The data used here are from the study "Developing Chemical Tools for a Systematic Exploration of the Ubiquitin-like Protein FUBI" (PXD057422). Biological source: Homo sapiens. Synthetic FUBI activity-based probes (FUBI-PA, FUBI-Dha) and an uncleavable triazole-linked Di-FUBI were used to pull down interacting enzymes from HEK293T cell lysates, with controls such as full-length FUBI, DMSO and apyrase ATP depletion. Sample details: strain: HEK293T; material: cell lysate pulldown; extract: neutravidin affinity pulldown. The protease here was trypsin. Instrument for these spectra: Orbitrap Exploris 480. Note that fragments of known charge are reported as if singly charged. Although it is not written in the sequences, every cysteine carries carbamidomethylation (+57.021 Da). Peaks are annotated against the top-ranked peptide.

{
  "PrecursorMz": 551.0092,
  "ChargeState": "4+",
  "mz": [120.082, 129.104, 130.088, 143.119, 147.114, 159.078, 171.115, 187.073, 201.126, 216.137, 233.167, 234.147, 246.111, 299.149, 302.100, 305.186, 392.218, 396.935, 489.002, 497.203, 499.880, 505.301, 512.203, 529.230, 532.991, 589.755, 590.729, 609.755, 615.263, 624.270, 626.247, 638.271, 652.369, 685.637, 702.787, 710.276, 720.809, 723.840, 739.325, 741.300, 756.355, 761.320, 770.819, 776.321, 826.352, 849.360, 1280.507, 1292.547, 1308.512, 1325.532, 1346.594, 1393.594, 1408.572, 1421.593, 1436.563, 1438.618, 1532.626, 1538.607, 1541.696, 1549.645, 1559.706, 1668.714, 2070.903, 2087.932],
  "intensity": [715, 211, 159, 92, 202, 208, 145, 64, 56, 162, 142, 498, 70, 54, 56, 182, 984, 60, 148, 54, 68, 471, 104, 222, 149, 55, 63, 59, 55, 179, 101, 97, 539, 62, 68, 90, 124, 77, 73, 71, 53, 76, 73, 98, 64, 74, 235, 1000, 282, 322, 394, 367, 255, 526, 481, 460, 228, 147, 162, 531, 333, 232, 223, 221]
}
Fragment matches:
- y1, 147.114
- y2, 234.147
- y3, 305.186
- y4, 392.218
- y5, 505.301
- y6, 652.369
- y11++, 624.270
- y12, 1346.594
- y14, 1559.706
- y19, 2087.932
- b2, 171.115
- b5, 529.230
- b7, 756.355
- b12, 1292.547
- b13, 1421.593
- b14, 1549.645
- y1-H2O, 129.104
- y1-NH3, 130.088
- y2-H2O, 216.137
- y11-H2O++, 615.263
- y14-H2O, 1541.696
- y19-NH3, 2070.903
- b5-NH3, 512.203
- b7-NH3, 739.325
- b14-NH3, 1532.626
- a2, 143.119
- internal-SA, 159.078
- internal-GE, 187.073
- internal-IS, 201.126
- internal-SAS, 246.111
- internal-GED, 302.100
- imm(F), 120.082
Proposed sequence: LGEDNINVVEGNEQFISASK, carrying a potassium ion in place of a proton (+37.956 Da) at an undetermined site
Confidence in the match: 0.90
Species: Bos taurus